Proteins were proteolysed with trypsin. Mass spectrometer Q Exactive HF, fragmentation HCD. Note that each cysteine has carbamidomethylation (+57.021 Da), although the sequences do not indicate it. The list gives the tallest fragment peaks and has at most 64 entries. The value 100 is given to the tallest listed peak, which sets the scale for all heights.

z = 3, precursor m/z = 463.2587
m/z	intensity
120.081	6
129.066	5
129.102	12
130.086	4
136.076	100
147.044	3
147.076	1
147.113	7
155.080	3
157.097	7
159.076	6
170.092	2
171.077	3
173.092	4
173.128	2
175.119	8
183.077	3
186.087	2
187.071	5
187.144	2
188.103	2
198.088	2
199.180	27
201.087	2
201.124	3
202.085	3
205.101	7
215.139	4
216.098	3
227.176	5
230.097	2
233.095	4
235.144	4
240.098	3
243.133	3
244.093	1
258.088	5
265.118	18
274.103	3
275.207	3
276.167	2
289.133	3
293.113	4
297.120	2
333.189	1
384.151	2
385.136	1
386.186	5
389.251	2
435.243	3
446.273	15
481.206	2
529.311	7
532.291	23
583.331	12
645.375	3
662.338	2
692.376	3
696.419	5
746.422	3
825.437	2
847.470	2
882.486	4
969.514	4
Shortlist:
  LIEANTTIPCKK (confidence 99%)
Chemical formula: C60H106N16O19S; Monoisotopic mass: 1386.7541 Da; Explained intensity: 23%; Bond coverage: 8 of 11; Measured neutral mass: 1386.754 Da
Peak labels:
mz,ion
129.102,y1-H2O
130.086,y1-NH3
147.113,y1
199.180,a2
227.176,b2
275.207,y2
435.243,y3
532.291,y4
645.375,y5
746.422,y6
847.470,y7